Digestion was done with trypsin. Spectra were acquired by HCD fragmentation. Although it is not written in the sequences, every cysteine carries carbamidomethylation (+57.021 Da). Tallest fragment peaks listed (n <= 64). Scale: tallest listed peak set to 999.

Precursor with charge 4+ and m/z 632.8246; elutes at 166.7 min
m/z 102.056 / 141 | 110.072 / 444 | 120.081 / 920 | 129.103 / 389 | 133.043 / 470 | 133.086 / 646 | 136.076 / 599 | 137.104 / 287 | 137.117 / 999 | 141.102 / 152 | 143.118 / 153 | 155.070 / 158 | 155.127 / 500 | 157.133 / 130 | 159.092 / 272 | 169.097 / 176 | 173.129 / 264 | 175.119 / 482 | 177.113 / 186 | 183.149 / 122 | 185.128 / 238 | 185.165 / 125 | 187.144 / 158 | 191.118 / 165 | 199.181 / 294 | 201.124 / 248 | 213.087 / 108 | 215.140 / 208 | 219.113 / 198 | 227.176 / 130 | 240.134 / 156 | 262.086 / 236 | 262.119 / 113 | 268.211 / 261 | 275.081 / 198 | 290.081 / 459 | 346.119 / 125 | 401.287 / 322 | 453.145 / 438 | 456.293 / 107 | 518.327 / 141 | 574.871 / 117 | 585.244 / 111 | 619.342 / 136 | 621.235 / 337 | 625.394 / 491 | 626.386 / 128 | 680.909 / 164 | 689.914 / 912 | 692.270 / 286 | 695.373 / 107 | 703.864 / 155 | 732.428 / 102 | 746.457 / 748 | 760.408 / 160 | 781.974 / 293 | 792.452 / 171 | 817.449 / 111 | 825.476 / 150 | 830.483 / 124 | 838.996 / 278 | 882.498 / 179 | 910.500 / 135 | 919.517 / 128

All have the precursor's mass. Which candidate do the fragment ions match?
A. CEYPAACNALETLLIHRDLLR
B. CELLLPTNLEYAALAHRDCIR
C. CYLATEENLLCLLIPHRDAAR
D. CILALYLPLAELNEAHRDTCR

Best fit: A

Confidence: 99%
Peaks accounted for: 102.056 = imm. E, 110.072 = imm. H, 133.043 = a1, 136.076 = imm. Y, 141.102 = int. PA-CO, 157.133 = int. AL-CO, 169.097 = int. PA, 175.119 = y1, 185.128 = int. AL, 187.144 = int. TL-CO, 199.181 = int. LL-CO, 215.140 = int. TL, 227.176 = int. LL, 240.134 = int. PAA, 262.086 = a2, 275.081 = int. CN, 290.081 = b2, 346.119 = int. ACN, 401.287 = y3, 453.145 = b3, 518.327 = y8++, 574.871 = y9++, 585.244 = int. PAACNA, 621.235 = b5, 625.394 = y10++, 680.909 = y11-H2O++, 689.914 = y11++, 692.270 = b6, 746.457 = y12++, 781.974 = y13++, 792.452 = y6-NH3, 830.483 = y14-NH3++, 838.996 = y14++, 910.500 = y15-NH3++